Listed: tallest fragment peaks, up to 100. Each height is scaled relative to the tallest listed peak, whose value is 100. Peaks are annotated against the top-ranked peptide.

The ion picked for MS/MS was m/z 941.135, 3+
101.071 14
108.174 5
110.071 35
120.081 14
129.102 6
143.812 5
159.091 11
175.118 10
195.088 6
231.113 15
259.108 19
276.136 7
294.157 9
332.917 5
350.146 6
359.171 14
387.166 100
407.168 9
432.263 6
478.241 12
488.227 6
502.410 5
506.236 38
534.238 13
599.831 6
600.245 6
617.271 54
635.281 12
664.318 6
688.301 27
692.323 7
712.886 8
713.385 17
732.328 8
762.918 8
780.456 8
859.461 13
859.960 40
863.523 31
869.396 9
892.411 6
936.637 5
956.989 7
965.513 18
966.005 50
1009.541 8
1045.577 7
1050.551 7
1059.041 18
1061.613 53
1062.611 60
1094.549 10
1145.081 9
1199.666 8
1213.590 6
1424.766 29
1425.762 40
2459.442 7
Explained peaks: 175.118 [y1 +R], 432.263 [y7++], 1061.613 [y9 +PT], 1424.766 [y12 +PEH], 712.886 [y12++], 859.461 [y15++ +HGV], 259.108 [b2 +[-17.0265]-QF], 387.166 [b3 +Q], 534.238 [b4 +F], 635.281 [b5 +T], 956.989 [y17-NH3++], 617.271 [b5-H2O], 688.301 [b6-H2O], 231.113 [a2], 359.171 [a3], 506.236 [a4], 195.088 [internal HG], 276.136 [internal FQ], 294.157 [internal HGV], 350.146 [internal PDH], 407.168 [internal PDHG], 101.071 [immonium Q], 110.071 [immonium H], 120.081 [immonium F], 159.091 [immonium W], 1062.611 [y9 isotope], 1425.762 [y12 isotope]
Proposed peptide: [-17.0265]-QFQFTAWPDHGVPEHPTPFLAFLR
ID confidence: 0.90
Runners-up: none
Modified residues: cyclisation to pyroglutamate on the N-terminus
Chemical formula: C137H185N33O33
Calculated mass: 2820.3813 Da
Bonds covered: 9 of 23
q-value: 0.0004
Precursor neutral mass: 2820.383 Da
Order not fixed by the main ion series: Q1-F2, A6-D9, H10-V12, P13-H15, P16-T17, P18-L23

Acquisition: Species in the dataset: Mus musculus and Rattus norvegicus. The digestion used trypsin.